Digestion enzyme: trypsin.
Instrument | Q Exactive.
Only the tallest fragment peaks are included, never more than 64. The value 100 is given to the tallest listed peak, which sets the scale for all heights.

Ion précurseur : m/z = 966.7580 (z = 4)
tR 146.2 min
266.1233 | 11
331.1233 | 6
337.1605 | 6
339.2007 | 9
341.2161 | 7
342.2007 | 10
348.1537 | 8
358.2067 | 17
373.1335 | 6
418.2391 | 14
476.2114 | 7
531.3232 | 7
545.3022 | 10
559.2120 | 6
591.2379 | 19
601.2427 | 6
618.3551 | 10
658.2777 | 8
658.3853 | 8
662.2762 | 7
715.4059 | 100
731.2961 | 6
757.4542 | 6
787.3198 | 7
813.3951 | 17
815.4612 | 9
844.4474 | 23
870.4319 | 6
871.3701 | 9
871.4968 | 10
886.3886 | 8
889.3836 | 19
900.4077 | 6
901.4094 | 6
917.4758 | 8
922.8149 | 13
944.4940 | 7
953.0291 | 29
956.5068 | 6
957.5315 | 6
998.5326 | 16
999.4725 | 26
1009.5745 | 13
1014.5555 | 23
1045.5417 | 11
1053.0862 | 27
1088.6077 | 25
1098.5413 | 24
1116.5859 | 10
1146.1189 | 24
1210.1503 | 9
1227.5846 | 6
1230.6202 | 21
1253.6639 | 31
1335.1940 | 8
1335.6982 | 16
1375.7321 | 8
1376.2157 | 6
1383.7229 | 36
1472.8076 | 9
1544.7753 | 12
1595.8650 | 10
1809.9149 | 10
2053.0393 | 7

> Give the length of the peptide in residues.
It has 34 residues.

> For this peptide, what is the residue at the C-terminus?
Arginine (R)

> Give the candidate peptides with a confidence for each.
1. LVEVDQEWVPYSQDASLYLRPTFIGIEPSLGVSR (99%)

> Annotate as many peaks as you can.
715.41 y7+
1383.72 y25++
1253.66 y23++
953.03 y17++
1053.09 y19++
999.47 b8+
1088.61 y20++
1098.54 b9+
1146.12 y21++
844.45 y8+
1014.56 y10+
591.24 internal-PYSQD
813.40 b7+
358.21 y7++
1335.70 y24++ M+1
418.24 y4+
922.81 y25+++
1009.57 y18++
342.20 b3+
618.36 y6+
871.50 y16++
1210.15 y22++
1472.81 y14+
348.15 internal-PYS
1335.19 y24++
531.32 y5+
662.28 internal-PYSQDA
476.21 internal-PYSQ
559.21 internal-DQEW
331.12 internal-SQD
373.13 internal-DQE
957.53 y9+